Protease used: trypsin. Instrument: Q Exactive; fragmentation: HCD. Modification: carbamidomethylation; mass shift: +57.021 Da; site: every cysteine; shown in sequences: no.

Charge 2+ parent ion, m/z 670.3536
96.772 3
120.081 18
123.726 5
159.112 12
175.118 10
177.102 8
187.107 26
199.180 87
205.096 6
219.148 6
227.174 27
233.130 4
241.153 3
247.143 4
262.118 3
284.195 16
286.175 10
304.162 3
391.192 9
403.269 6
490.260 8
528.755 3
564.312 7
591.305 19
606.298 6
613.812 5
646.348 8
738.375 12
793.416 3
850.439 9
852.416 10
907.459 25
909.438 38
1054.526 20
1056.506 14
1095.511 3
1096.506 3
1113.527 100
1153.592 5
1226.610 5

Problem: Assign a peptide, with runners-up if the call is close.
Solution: SVVFGGFSAEALR (high)

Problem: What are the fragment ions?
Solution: 120.081 (imm. F), 159.112 (a2), 175.118 (y1), 187.107 (b2), 262.118 (internal FGG), 286.175 (b3), 304.162 (internal VFG), 490.260 (b5), 646.348 (y6), 793.416 (y7), 850.439 (y8), 852.416 (b9), 907.459 (y9), 1054.526 (y10), 1153.592 (y11)